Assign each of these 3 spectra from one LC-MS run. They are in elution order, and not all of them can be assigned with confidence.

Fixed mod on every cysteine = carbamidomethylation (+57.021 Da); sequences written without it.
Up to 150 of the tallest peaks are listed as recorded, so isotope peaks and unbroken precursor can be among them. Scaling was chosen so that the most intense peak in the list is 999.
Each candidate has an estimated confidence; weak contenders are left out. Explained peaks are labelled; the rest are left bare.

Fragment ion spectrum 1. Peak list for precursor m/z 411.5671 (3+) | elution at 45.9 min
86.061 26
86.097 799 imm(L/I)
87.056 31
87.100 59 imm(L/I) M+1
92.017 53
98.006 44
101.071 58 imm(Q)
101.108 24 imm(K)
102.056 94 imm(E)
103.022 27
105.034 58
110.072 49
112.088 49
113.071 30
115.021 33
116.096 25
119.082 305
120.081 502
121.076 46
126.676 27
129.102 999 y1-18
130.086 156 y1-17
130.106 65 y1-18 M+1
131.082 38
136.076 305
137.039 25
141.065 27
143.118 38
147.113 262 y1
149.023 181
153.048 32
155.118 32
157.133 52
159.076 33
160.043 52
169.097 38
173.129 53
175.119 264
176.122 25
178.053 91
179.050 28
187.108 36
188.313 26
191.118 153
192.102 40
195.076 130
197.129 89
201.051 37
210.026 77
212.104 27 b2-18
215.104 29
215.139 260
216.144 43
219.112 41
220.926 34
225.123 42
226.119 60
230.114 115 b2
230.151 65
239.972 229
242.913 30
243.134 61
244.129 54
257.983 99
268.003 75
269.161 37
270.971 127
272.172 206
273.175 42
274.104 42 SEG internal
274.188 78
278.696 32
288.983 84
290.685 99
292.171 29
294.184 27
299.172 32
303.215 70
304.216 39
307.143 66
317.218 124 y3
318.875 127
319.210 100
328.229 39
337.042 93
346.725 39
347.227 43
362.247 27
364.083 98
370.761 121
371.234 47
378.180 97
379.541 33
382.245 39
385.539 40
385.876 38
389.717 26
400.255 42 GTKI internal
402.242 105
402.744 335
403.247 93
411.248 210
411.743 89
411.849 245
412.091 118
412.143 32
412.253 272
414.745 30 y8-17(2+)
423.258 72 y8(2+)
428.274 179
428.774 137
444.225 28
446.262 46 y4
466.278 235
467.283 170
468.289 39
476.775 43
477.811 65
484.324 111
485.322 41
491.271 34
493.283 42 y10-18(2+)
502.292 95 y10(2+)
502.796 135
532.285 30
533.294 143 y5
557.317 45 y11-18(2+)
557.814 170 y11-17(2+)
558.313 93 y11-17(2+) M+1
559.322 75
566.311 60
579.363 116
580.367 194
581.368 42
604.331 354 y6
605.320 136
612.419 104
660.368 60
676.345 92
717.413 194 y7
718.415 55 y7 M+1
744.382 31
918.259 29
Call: TQGTKIASEGLK
Reliability: 98%

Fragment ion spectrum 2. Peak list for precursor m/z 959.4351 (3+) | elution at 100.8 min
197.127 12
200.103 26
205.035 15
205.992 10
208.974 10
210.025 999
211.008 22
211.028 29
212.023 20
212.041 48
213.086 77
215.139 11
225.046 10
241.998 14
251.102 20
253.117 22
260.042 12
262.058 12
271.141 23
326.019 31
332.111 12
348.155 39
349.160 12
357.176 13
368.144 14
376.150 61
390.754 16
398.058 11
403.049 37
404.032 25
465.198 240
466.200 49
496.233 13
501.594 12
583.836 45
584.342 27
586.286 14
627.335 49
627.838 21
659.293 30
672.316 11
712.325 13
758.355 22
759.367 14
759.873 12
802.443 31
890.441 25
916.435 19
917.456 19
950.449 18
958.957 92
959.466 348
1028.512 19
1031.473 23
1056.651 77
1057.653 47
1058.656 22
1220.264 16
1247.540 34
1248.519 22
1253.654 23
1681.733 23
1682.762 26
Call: no confident match

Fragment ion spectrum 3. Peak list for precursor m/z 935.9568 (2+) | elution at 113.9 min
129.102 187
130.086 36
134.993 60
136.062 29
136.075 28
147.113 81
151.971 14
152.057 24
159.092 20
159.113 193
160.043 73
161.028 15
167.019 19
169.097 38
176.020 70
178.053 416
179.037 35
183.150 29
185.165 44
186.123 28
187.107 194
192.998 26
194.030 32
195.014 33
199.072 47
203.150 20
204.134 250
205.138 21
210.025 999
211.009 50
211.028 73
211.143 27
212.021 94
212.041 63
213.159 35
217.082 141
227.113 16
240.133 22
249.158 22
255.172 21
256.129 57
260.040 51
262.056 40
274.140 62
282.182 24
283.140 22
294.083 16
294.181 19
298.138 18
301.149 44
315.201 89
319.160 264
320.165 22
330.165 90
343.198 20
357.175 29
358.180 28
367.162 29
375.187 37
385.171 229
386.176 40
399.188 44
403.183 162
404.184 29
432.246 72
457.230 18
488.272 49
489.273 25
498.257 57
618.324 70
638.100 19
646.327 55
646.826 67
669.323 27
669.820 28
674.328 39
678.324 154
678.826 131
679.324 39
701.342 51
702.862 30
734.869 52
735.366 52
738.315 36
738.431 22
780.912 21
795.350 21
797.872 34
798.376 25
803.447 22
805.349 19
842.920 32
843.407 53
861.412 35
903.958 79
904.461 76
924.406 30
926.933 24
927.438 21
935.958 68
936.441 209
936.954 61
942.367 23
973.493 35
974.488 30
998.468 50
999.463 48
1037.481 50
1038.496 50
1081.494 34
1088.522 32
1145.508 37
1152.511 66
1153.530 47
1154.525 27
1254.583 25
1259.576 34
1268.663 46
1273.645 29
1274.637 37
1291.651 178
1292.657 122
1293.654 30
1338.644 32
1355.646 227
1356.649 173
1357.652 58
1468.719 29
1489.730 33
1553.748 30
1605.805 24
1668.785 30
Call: unknown

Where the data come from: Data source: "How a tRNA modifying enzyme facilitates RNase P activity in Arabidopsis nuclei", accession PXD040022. The sample was obtained from Nicotiana benthamiana. Recorded for this sample: material: leaves; extract: immunoprecipitation. The peptides result from digestion with trypsin. Analysis was carried out on Q Exactive.